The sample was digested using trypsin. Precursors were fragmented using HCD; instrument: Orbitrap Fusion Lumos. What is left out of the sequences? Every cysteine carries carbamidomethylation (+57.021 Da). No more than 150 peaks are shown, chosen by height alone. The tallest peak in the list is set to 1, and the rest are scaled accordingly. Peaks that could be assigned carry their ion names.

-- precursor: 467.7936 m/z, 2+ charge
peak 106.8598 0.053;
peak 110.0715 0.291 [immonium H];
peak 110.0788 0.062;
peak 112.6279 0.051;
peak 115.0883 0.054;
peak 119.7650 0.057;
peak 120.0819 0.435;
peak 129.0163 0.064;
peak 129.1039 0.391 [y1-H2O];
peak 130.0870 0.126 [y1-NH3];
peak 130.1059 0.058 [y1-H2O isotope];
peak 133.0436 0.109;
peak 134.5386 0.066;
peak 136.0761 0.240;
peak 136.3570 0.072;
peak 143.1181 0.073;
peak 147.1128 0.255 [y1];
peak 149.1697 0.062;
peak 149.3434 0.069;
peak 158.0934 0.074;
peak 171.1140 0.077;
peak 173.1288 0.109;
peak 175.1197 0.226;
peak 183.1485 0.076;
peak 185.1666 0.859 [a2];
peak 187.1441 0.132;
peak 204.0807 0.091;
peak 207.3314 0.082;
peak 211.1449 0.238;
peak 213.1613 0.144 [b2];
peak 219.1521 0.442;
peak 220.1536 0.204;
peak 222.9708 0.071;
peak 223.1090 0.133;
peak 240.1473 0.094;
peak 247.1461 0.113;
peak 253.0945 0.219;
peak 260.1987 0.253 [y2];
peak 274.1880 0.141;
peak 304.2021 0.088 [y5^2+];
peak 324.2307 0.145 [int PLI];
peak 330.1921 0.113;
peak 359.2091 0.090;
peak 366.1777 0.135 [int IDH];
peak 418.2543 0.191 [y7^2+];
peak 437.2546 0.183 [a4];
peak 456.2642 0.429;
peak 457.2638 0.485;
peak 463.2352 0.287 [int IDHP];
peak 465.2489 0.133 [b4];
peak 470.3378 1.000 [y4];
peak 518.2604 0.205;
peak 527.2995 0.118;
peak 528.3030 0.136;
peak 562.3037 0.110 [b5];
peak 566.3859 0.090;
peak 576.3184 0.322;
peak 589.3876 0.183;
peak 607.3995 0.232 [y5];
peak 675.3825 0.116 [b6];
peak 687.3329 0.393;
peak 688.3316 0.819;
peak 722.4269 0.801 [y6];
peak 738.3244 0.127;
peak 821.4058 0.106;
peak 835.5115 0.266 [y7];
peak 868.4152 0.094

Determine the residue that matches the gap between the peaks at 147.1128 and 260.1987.
The interval measures 113.0859 and matches leucine or isoleucine (L/I), residue mass 113.0841.

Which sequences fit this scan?
VIDHPLIK (confidence 99%)

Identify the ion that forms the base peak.
That's y4 at m/z 470.3378, in other words the last 4 residues (PLIK), charge 1+.

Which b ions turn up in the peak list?
b2, b4, b5 and b6.

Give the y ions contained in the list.
y1, y2, y4, y5, y6 and y7.